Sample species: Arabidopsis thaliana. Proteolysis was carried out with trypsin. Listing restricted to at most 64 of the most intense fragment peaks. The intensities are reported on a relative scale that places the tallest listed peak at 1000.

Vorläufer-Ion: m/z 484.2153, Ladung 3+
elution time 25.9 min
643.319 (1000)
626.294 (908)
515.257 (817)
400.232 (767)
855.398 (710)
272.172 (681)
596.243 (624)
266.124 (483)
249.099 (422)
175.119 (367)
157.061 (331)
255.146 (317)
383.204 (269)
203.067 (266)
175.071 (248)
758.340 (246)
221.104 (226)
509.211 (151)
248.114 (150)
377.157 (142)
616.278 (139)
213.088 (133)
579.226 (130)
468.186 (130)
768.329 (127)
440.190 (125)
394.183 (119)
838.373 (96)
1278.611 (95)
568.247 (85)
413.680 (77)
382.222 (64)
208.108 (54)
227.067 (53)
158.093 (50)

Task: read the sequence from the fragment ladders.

The precursor ion at m/z 484.2153 carries charge 3+, so its neutral mass is 1449.624 Da.

Start at 19.018 (water plus a proton) and follow the y series from the C-terminus:
y1 175.119: +156.101 = R
y2 272.172: +97.053 = P
y3 400.232: +128.060 = Q
y4 515.257: +115.025 = D
y5 643.319: +128.062 = Q
y6 758.340: +115.021 = D
y7 855.398: +97.058 = P
Subtracting the last y ion from MH+: 595.23 = a gap that this step does not resolve

With a proton (1.007) as the starting point, the b ladder from the N-terminus reads:
b2 203.067: +202.060 = a mass that would fit A + M, or C + V, or D + S
b4 468.186: +265.119 = a mass that would fit H + Q
b5 596.243: +128.057 = Q

Sequence with mass gaps: <202.060><265.119>QPDQDQPR.

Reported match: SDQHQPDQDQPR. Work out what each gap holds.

202.060: SD, 202.059 by calculation
265.119: QH, 265.117 by calculation
Calculated mass 1449.623 Da; observed 1449.624 Da.

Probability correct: 99%
Ions assigned: 643.319 [y5]; 626.294 [y5-NH3]; 515.257 [y4]; 400.232 [y3]; 855.398 [y7]; 272.172 [y2]; 596.243 [b5]; 266.124 [internal-QH]; 175.119 [y1]; 255.146 [y2-NH3]; 383.204 [y3-NH3]; 203.067 [b2]; 175.071 [a2]; 758.340 [y6]; 509.211 [internal-DQHQ]; 616.278 [y10-NH3^2]; 213.088 [internal-PD]; 468.186 [b4]; 440.190 [a4]; 394.183 [internal-QHQ]; 838.373 [y7-NH3]; 568.247 [a5]; 382.222 [y3-H2O]; 158.093 [y1-NH3]